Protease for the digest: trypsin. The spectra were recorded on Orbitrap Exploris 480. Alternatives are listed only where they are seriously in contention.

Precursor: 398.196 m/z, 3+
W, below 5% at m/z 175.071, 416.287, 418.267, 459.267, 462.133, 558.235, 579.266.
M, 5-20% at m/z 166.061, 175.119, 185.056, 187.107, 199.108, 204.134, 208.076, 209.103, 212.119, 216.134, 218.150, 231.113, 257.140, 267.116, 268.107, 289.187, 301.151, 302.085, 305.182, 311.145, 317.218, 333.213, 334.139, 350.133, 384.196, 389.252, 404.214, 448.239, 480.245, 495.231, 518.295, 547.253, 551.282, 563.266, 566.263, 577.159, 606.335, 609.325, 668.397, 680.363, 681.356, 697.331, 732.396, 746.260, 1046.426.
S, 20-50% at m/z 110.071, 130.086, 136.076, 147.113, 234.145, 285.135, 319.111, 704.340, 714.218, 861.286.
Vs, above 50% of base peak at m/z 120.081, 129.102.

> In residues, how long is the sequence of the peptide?
A total of 11 residues.

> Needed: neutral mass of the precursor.
1191.566 Da = 3 × (m/z − 1.00728).

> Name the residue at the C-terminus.
The residue is lysine (K).

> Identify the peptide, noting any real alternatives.
AHGTQFFDAAK
Assignment confidence: 99%

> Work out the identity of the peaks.
110.07: immonium H, 120.08: immonium F, 129.10: y1-H2O, 130.09: y1-NH3, 147.11: y1, 209.10: b2, 218.15: y2, 289.19: y3, 334.14: int. FDA, 404.21: y4, 495.23: b5, 551.28: y5